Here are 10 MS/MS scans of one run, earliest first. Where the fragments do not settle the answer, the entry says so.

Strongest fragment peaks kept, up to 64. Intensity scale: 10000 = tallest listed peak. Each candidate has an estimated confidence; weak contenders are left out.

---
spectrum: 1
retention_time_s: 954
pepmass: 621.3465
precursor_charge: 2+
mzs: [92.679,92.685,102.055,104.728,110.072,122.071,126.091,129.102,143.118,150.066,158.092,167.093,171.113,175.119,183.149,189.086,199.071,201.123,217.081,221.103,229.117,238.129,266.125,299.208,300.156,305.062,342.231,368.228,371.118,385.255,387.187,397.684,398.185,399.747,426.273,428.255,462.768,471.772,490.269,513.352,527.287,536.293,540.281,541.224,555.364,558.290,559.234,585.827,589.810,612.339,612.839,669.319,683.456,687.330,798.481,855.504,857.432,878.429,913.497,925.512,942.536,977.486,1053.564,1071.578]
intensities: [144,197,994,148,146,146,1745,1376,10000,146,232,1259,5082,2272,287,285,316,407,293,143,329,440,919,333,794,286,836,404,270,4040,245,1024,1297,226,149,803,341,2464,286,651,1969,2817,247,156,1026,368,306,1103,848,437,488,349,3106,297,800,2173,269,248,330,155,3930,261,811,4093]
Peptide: AVESGDKK[+42.0106]PLR, probable
Formula: C53H92N16O18
Cleavages seen: 9 of 10
Assigned peaks: 175.119: y1; 385.255: y3; 555.364: y4; 683.456: y5; 342.231: y5++; 798.481: y6; 399.747: y6++; 855.504: y7; 428.255: y7++; 942.536: y8; 471.772: y8++; 1071.578: y9; 536.293: y9++; 585.827: y10++; 171.113: b2; 300.156: b3; 387.187: b4; 559.234: b6; 687.330: b7; 857.432: b8; 158.092: y1-NH3; 368.228: y3-NH3; 925.512: y8-NH3; 462.768: y8-H2O++; 1053.564: y9-H2O; 527.287: y9-H2O++; 541.224: b6-H2O; 669.319: b7-H2O; 143.118: a2; 612.339: precursor-H2O++; 189.086: int ES-CO; 199.071: int ES-H2O; 201.123: int VE-CO; 217.081: int ES; 229.117: int VE; 299.208: int KK[+42.0106]; 102.055: E immonium; 126.091: K(ac)-NH3 immonium; 612.839: precursor-H2O++ isotope

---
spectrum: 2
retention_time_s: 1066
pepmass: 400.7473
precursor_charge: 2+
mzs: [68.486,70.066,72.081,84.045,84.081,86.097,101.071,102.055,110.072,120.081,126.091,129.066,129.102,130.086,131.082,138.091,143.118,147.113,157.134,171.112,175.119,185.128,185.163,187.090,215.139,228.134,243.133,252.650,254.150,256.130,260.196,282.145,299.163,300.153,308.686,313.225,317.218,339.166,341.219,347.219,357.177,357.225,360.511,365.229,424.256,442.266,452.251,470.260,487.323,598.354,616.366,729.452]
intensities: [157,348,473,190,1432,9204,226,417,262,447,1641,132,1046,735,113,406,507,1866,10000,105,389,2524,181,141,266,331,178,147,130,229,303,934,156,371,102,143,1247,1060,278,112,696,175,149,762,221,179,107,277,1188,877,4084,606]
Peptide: ALEK[+42.0106]GIK, probable
Formula: C36H65N9O11
Cleavages seen: 6 of 6
Assigned peaks: 147.113: y1; 260.196: y2; 317.218: y3; 487.323: y4; 616.366: y5; 308.686: y5++; 729.452: y6; 365.229: y6++; 185.128: b2; 129.102: y1-H2O; 130.086: y1-NH3; 598.354: y5-H2O; 157.134: a2; 171.112: int GI; 215.139: int LE-CO; 228.134: int K[+42.0106]G; 243.133: int LE; 282.145: int EK[+42.0106]-H2O; 300.153: int EK[+42.0106]; 339.166: int EK[+42.0106]G-H2O; 341.219: int K[+42.0106]GI; 357.177: int EK[+42.0106]G; 470.260: int LEK[+42.0106]G; 84.045: E-H2O immonium; 84.081: K-NH3 immonium; 86.097: L/I immonium; 102.055: E immonium; 126.091: K(ac)-NH3 immonium; 143.118: K(ac) immonium

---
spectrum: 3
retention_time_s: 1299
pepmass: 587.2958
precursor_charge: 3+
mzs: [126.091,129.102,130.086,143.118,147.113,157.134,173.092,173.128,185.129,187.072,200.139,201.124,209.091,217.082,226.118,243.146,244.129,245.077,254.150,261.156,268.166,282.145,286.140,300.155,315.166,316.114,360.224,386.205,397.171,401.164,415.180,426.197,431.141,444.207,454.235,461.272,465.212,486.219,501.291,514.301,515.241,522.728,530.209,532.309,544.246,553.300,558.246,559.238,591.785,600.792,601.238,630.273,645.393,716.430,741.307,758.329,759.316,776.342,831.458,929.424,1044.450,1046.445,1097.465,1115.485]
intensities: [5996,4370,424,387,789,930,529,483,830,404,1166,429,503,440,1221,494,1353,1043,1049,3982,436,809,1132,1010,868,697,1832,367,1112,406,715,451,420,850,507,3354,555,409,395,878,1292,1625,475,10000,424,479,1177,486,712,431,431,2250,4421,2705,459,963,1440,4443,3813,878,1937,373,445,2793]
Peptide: AKDEADEK[+42.0106]DAIATVNK, probable
Formula: C73H122N20O30
Cleavages seen: 14 of 15
Assigned peaks: 147.113: y1; 261.156: y2; 360.224: y3; 461.272: y4; 532.309: y5; 645.393: y6; 716.430: y7; 831.458: y8; 200.139: b2; 315.166: b3; 444.207: b4; 515.241: b5; 630.273: b6; 759.316: b7; 929.424: b8; 465.212: b8++; 1044.450: b9; 522.728: b9++; 1115.485: b10; 558.246: b10++; 129.102: y1-H2O; 130.086: y1-NH3; 243.146: y2-H2O; 244.129: y2-NH3; 514.301: y5-H2O; 426.197: b4-H2O; 741.307: b7-H2O; 1097.465: b10-H2O; 157.134: int AI-CO; 173.092: int AT; 173.128: int TV-CO; 185.129: int AI; 187.072: int AD; 201.124: int TV; 217.082: int DE-CO; 245.077: int DE; 282.145: int EK[+42.0106]-H2O; 286.140: int K[+42.0106]D; 300.155: int EK[+42.0106]; 316.114: int DEA; 386.205: int ATVN; 397.171: int DEK[+42.0106]-H2O; 415.180: int DEK[+42.0106]; 431.141: int DEAD; 486.219: int ADEK[+42.0106]; 530.209: int DEK[+42.0106]D; 126.091: K(ac)-NH3 immonium; 143.118: K(ac) immonium

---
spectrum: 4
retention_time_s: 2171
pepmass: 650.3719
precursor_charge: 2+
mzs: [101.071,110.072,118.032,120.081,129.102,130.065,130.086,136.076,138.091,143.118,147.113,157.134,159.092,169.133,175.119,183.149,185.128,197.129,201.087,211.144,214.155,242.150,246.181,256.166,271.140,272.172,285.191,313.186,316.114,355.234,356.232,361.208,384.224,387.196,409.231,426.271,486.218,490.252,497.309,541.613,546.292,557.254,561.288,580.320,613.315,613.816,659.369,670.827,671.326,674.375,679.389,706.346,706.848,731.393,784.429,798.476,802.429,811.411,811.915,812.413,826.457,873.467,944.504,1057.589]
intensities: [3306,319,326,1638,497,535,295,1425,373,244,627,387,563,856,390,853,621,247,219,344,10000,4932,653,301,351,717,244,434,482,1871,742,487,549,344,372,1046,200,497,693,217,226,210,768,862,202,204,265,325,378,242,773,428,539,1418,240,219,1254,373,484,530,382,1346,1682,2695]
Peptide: QLIAEAEGRRR with an M+1 precursor, likely / QLIAAEEGRRR with an M+1 precursor, unlikely
Assigned peaks (top candidate): 175.119: y1; 873.467: y7; 944.504: y8; 1057.589: y9; 242.150: b2; 355.234: b3; 426.271: b4; 812.413: b8; 101.071: a1; 214.155: a2; 157.134: int IA-CO; 185.128: int IA; 201.087: int AE

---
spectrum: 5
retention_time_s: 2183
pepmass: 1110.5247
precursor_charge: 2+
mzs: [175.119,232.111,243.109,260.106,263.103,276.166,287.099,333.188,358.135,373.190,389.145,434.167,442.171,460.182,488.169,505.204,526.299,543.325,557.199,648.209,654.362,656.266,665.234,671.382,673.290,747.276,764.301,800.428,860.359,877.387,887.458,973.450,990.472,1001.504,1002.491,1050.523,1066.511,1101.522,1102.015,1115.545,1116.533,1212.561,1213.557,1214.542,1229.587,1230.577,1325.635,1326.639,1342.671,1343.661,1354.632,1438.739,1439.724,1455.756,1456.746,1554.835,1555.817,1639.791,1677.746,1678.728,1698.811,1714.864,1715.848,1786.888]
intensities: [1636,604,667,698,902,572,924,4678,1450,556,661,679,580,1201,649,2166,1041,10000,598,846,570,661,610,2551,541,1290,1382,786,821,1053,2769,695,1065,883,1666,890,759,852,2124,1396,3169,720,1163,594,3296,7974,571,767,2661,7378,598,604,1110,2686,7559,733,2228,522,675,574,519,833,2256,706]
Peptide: FDGNAC[+57.0215]VILNNN[+0.9840]SEQPIGTR, unlikely / FDGNAC[+57.0215]VLLNNN[+0.9840]SEQPIGTR, unlikely / FDGNAC[+57.0215]VILN[+0.9840]NNSEQPIGTR, unlikely / FDGNAC[+57.0215]VILNN[+0.9840]NSEQPIGTR, unlikely
Assigned peaks (top candidate): 175.119: y1; 276.166: y2; 333.188: y3; 543.325: y5; 671.382: y6; 800.428: y7; 887.458: y8; 1002.491: y9; 1116.533: y10; 1230.577: y11; 1343.661: y12; 1456.746: y13; 1555.817: y14; 1715.848: y15; 1786.888: y16; 263.103: b2; 434.167: b4; 505.204: b5; 665.234: b6; 764.301: b7; 877.387: b8; 990.472: b9; 526.299: y5-NH3; 654.362: y6-NH3; 1212.561: y11-H2O; 1213.557: y11-NH3; 1325.635: y12-H2O; 1326.639: y12-NH3; 1438.739: y13-H2O; 1439.724: y13-NH3; 1698.811: y15-NH3; 488.169: b5-NH3; 648.209: b6-NH3; 747.276: b7-NH3; 860.359: b8-NH3; 973.450: b9-NH3; 1101.522: precursor-H2O++; 1102.015: precursor-NH3++; 232.111: int C[+57.0215]V-CO; 243.109: int GNA; 260.106: int C[+57.0215]V; 287.099: int DGN; 358.135: int DGNA; 373.190: int C[+57.0215]VI

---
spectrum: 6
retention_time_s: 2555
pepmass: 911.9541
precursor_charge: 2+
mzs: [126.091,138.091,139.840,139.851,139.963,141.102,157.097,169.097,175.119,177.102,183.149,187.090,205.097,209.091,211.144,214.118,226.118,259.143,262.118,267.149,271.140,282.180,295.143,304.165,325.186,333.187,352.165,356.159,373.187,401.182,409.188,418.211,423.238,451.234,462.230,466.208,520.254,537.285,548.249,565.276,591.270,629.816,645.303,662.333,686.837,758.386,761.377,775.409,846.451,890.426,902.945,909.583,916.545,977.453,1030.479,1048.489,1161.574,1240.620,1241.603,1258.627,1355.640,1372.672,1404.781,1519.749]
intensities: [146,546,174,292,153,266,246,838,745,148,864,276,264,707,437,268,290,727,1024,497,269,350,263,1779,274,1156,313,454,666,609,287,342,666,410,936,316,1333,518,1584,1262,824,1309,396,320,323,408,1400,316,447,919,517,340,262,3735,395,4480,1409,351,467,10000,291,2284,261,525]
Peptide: VGFFNPIASEK[+42.0106]EEGTR, probable
Formula: C81H123N21O27
Cleavages seen: 13 of 15
Assigned peaks: 175.119: y1; 333.187: y3; 462.230: y4; 591.270: y5; 761.377: y6; 890.426: y7; 977.453: y8; 1048.489: y9; 1161.574: y10; 1258.627: y11; 629.816: y11++; 1372.672: y12; 686.837: y12++; 1519.749: y13; 157.097: b2; 304.165: b3; 451.234: b4; 565.276: b5; 662.333: b6; 775.409: b7; 846.451: b8; 259.143: y2-NH3; 1030.479: y9-H2O; 1240.620: y11-H2O; 1241.603: y11-NH3; 1355.640: y12-NH3; 548.249: b5-NH3; 645.303: b6-NH3; 758.386: b7-NH3; 423.238: a4; 537.285: a5; 902.945: precursor-H2O++; 177.102: int GF-CO; 183.149: int PI-CO; 205.097: int GF; 211.144: int PI; 262.118: int FN; 267.149: int FF-CO; 282.180: int PIA; 295.143: int FF; 325.186: int NPI; 352.165: int GFF; 409.188: int FFN; 466.208: int GFFN; 126.091: K(ac)-NH3 immonium

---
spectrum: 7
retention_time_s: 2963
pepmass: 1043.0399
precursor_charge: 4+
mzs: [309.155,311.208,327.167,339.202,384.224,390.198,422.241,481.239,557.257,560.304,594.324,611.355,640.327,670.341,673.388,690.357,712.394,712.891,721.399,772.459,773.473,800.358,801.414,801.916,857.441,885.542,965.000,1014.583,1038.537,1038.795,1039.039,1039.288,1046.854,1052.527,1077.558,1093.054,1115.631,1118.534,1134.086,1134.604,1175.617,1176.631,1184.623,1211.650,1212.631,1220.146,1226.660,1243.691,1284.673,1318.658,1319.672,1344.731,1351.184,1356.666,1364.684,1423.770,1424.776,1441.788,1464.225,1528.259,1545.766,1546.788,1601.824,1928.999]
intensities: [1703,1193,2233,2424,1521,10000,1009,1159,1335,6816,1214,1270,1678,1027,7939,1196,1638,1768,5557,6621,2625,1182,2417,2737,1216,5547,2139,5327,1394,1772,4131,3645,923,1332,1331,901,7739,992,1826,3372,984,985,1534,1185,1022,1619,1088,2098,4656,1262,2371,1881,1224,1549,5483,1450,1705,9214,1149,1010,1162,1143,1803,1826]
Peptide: GNVINLSLGFSHPVDHQLPAGITAEC[+57.0215]PTQTEIVLK[+42.0106]GADK, possible
Assigned peaks: 390.198: y4; 560.304: y5; 673.388: y6; 772.459: y7; 885.542: y8; 1014.583: y9; 1115.631: y10; 1243.691: y11; 1344.731: y12; 1441.788: y13; 721.399: y13++; 1601.824: y14; 801.414: y14++; 384.224: b4; 611.355: b6; 1928.999: b18; 965.000: b18++; 1077.558: b21++; 1184.623: b23++; 1220.146: b24++; 1284.673: b25++; 1364.684: b26++; 1052.527: b30+++; 1226.660: y11-NH3; 1423.770: y13-H2O; 1424.776: y13-NH3; 712.394: y13-H2O++; 712.891: y13-NH3++; 481.239: b5-NH3; 594.324: b6-NH3; 1319.672: b13-NH3; 1175.617: b23-H2O++; 1038.537: precursor-H2O++++; 309.155: int PTQ-H2O; 327.167: int PTQ; 339.202: int QLP; 557.257: int PTQTE; 670.341: int PTQTEI; 690.357: int PVDHQL; 801.916: y14++ isotope; 1038.795: precursor-H2O++++ isotope; 1039.039: precursor-H2O++++ 2nd isotope; 1039.288: precursor-H2O++++ 3rd isotope

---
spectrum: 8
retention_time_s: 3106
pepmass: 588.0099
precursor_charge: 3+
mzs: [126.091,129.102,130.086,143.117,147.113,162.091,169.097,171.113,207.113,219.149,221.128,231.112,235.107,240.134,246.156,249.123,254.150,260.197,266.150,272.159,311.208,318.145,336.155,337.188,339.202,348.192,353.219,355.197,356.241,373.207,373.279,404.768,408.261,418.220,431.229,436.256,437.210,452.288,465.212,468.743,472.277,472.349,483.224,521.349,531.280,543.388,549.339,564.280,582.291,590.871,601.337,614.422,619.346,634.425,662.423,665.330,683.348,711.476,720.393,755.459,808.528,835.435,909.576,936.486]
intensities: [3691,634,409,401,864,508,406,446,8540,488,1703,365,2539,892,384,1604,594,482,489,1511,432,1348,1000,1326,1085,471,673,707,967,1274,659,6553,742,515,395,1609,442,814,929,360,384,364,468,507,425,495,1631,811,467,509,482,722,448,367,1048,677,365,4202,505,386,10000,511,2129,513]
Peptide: SFTFVTK[+42.0106]TPPAAVLLK, probable
Formula: C85H136N18O22
Cleavages seen: 13 of 15
Assigned peaks: 147.113: y1; 260.197: y2; 373.279: y3; 472.349: y4; 543.388: y5; 614.422: y6; 711.476: y7; 356.241: y7++; 808.528: y8; 404.768: y8++; 909.576: y9; 590.871: y11++; 235.107: b2; 336.155: b3; 483.224: b4; 582.291: b5; 129.102: y1-H2O; 130.086: y1-NH3; 755.459: y14-H2O++; 318.145: b3-H2O; 465.212: b4-H2O; 564.280: b5-H2O; 665.330: b6-H2O; 835.435: b7-H2O; 418.220: b7-H2O++; 936.486: b8-H2O; 468.743: b8-H2O++; 207.113: a2; 169.097: int PA; 171.113: int AV; 221.128: int FT-CO; 231.112: int FT-H2O; 240.134: int PAA; 249.123: int FT; 254.150: int TK[+42.0106]-H2O; 266.150: int PPA; 272.159: int TK[+42.0106]; 337.188: int PPAA; 339.202: int PAAV; 348.192: int TFV; 355.197: int TK[+42.0106]T-H2O; 373.207: int TK[+42.0106]T; 436.256: int PPAAV; 452.288: int PAAVL; 472.277: int VTK[+42.0106]T; 549.339: int PPAAVL; 126.091: K(ac)-NH3 immonium; 143.117: K(ac) immonium

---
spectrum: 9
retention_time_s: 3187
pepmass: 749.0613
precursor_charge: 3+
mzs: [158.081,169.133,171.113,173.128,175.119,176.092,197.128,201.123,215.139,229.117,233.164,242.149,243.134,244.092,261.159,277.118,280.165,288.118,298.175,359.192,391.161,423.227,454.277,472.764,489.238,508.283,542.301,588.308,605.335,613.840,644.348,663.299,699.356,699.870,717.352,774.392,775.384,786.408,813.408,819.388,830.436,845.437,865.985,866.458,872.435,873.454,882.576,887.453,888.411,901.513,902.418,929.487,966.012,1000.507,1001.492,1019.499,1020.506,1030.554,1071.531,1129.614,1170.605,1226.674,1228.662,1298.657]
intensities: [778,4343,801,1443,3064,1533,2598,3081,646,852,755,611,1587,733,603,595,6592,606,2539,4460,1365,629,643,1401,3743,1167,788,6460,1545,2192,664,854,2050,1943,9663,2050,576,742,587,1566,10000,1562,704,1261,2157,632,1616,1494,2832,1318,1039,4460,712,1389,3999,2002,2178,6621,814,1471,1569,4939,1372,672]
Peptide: IFTE[+57.0215]DGVSIPVTVIEVEANR, unlikely / IFTED[+57.0215]GVSIPVTVIEVEANR, unlikely / [+57.0215]-IFTEDGVSIPVTVIEVEANR, unlikely
Assigned peaks (top candidate): 175.119: y1; 489.238: y4; 588.308: y5; 717.352: y6; 830.436: y7; 1030.554: y9; 1129.614: y10; 1226.674: y11; 613.840: y11++; 261.159: b2; 663.299: b5; 819.388: b7; 1019.499: b9; 813.408: y7-NH3; 605.335: y11-NH3++; 888.411: b8-H2O; 1001.492: b9-H2O; 1298.657: b12-H2O; 233.164: a2; 169.133: int PV-CO; 173.128: int SI-CO; 197.128: int PV; 201.123: int SI; 215.139: int IE-CO; 229.117: int EV; 243.134: int IE; 280.165: int SIP-H2O; 288.118: int TE[+57.0215]; 298.175: int SIP; 1020.506: b9 isotope

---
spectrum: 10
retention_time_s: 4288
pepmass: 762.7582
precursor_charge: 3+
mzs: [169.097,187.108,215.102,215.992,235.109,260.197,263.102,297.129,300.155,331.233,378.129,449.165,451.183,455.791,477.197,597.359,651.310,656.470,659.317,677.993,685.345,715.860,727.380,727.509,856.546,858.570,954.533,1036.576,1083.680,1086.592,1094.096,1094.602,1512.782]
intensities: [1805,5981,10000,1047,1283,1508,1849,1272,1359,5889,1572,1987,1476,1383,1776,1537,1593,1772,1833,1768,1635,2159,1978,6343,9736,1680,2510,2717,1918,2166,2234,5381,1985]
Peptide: VDFDADKLK[+42.0106]ENLEALLVALK, possible / VDFDADK[+42.0106]LKENLEALLVALK, unlikely
Assigned peaks (top candidate): 260.197: y2; 331.233: y3; 656.470: y6; 727.509: y7; 856.546: y8; 1083.680: y10; 1036.576: y18++; 1094.096: y19++; 215.102: b2; 477.197: b4; 659.317: b11++; 715.860: b12++; 954.533: y17-NH3++; 187.108: a2; 235.109: int DF-CO; 263.102: int DF; 300.155: int K[+42.0106]E; 378.129: int DFD; 449.165: int DFDA; 1094.602: y19++ isotope

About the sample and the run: Sample details: method: data-dependent acquisition. The proteins underwent trypsin digestion. Ion dissociation was performed by HCD.